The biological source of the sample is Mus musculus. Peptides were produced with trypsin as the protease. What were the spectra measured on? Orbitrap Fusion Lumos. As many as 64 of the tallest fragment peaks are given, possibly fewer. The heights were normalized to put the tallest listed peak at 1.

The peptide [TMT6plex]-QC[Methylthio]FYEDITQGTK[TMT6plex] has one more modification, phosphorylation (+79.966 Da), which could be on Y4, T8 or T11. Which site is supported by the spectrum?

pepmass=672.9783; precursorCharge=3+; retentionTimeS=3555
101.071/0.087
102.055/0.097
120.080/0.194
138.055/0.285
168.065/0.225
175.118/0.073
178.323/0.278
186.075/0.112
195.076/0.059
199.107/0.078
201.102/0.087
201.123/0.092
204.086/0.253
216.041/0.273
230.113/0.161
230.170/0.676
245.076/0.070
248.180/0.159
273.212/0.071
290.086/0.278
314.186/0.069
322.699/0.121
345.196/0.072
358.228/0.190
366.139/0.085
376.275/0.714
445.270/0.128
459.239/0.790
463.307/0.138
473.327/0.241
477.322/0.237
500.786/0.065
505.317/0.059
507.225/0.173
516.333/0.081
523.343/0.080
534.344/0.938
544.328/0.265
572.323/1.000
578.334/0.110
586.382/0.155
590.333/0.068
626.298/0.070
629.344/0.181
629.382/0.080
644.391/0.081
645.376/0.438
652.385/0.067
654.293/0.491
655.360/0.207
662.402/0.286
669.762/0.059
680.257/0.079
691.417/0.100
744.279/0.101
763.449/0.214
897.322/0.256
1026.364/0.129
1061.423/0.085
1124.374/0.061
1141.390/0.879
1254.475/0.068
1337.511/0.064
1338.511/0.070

The site is Y4, that is, [TMT6plex]-QC[Methylthio]FY[Phospho]EDITQGTK[TMT6plex]. The ions y5 at 763.449, b4 at 897.322 and b6 at 1141.390 fit Y4 and not T8. Supporting ion data: y3 at 534.344, y4 at 662.402 and b6 at 1141.390. Fit: Y4, not T11.

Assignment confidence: 99%
Peak assignments: 376.275 y1, 477.322 y2, 534.344 y3, 662.402 y4, 763.449 y5, 358.228 b1, 507.225 b2, 654.293 b3, 897.322 b4, 1026.364 b5, 1141.390 b6, 1254.475 b7, 516.333 y3-H2O, 644.391 y4-H2O, 645.376 y4-NH3, 322.699 y4-H2O++, 1124.374 b6-NH3, 1337.511 b8-H2O, 626.298 a3, 230.113 int. TQ, 245.076 int. ED, 101.071 Q immonium, 102.055 E immonium, 120.080 F immonium, 216.041 Y(ph) immonium, 230.170 intact tag, 1338.511 b8-H2O isotope